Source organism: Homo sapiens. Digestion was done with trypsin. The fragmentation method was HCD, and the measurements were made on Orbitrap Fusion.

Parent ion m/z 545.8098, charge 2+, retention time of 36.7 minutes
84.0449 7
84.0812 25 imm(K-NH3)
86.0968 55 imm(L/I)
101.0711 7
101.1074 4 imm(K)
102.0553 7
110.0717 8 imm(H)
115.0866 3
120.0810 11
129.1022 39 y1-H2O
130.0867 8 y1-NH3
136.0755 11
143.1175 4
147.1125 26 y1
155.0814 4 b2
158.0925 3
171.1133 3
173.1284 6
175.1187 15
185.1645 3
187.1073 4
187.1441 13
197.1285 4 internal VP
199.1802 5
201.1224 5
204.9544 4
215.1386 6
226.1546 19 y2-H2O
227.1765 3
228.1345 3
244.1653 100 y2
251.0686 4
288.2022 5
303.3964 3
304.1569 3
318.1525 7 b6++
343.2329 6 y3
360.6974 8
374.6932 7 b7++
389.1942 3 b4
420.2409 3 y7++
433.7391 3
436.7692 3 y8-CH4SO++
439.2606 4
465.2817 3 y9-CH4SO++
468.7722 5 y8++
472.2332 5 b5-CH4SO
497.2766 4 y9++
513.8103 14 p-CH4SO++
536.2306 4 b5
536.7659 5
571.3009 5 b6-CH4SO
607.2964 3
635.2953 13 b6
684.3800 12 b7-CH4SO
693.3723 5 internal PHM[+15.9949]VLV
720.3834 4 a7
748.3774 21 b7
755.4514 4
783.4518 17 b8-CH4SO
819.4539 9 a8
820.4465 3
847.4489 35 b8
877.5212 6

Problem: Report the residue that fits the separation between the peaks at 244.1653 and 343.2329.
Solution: It works out to 99.0676, which fits valine (V) (residue mass 99.0684).

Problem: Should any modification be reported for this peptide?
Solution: Yes, it carries oxidation on M5.

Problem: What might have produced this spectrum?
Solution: PGPHM[+15.9949]VLVPK (99%)

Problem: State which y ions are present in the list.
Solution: y1, y2, y3, y7, y8 and y9.